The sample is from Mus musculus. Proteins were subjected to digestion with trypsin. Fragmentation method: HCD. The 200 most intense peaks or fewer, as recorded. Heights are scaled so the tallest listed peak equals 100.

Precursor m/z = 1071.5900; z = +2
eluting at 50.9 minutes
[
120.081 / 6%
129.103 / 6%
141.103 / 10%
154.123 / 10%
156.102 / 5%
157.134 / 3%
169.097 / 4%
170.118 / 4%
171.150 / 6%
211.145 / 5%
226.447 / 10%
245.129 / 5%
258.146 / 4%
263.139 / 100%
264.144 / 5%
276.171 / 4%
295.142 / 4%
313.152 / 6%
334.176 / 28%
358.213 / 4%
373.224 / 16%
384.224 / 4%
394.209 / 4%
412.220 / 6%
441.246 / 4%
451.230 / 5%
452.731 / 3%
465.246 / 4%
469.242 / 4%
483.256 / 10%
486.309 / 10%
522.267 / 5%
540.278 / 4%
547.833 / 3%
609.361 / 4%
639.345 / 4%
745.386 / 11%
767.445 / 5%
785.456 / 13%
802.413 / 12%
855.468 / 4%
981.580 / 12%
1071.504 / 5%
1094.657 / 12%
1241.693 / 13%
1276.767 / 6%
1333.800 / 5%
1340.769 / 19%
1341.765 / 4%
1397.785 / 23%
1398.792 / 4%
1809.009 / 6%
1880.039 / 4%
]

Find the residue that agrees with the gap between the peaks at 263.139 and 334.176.
It works out to 71.037, which fits alanine (A) (residue mass 71.037).

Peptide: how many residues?
Its length is 21 residues.

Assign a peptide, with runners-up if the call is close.
LPFKPTTPVIM(ox)VGPGTGVAPF
Posterior probability: 99%

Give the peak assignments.
* 120.08 = imm F
* 141.10 = internal AP-CO
* 169.10 = internal AP
* 211.15 = b2
* 245.13 = y2-H2O
* 258.15 = internal TGV
* 263.14 = y2
* 264.14 = y2 isotope
* 276.17 = internal FK
* 313.15 = internal GPGT
* 334.18 = y3
* 358.21 = b3
* 373.22 = internal PFK
* 412.22 = internal PGTGV
* 483.26 = internal PGTGVA
* 486.31 = b4
* 547.83 = b10++
* 609.36 = internal PTTPVI
* 745.39 = y8
* 767.45 = b7-H2O
* 785.46 = b7
* 802.41 = y9
* 855.47 = b17++
* 981.58 = b9
* 1094.66 = b10
* 1241.69 = b11
* 1276.77 = b12-CH4SO
* 1340.77 = b12
* 1341.77 = b12 isotope
* 1397.79 = b13
* 1398.79 = b13 isotope
* 1809.01 = b18
* 1880.04 = b19

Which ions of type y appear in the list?
y2, y3, y8 and y9.

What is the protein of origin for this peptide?
NADPH--cytochrome P450 reductase (Por, P37040), residues 520 to 540.

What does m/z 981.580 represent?
The peak at m/z 981.580 belongs to b9, i.e. the first 9 residues (LPFKPTTPV), charge 1+.